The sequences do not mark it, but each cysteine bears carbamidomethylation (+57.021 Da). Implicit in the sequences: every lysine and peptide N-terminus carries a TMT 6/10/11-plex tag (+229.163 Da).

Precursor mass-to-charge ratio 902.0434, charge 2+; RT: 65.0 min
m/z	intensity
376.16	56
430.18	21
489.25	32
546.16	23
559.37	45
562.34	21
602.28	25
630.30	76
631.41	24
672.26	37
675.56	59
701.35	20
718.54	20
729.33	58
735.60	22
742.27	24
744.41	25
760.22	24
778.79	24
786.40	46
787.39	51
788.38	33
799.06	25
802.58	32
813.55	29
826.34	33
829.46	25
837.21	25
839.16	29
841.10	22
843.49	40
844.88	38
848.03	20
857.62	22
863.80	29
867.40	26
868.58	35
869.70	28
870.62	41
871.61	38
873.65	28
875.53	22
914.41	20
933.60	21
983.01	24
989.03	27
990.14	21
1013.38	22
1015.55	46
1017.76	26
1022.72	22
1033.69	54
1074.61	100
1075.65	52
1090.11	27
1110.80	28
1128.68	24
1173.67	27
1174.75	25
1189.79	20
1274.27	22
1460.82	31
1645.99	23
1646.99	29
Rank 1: LSEAVGGATIWLK
Reliability: almost certain
Mods: only the fixed ones
Formula: C78[13C]8H141N17[15N]2O22
Mass error: +0.8 ppm
Intensity explained: 42%
Bond coverage: 12 of 12
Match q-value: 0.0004
Source protein: Tryptophan synthase (PECAL_1P18000, A0A8J2S8L1)
Position in protein: 400-412
Taxon: Pelagomonas calceolata
Neutral mass: 1802.072 Da
Interpreted peaks:
- 1074.61: y8
- 630.30: b4
- 675.56: y3
- 729.33: b5
- 376.16: y1
- 1075.65: y8 isotope
- 786.40: b6
- 1015.55: b9
- 559.37: b3
- 843.49: b7
- 489.25: y2
- 1460.82: y12
- 1173.67: y9
- 1017.76: y7
- 602.28: a4
- 1174.75: y9 isotope
- 631.41: b4 isotope
- 1128.68: b10
- 430.18: b2
- 914.41: b8
- 701.35: a5

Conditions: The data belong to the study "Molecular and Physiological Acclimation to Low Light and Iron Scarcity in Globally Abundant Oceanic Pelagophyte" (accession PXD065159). The sample was taken from Pelagomonas calceolata. Recorded for this sample: strain: CCMP1756; material: cells; medium: Aquil synthetic seawater; mixed conditions: iron replete, deplete and resupply at high and low light, day and night, plus pooled reference; fraction: 9. Cleavage enzyme: trypsin. Run on LTQ Orbitrap Velos, fragmented with CID. Fragment masses are of low resolution, good to about 0.5 m/z.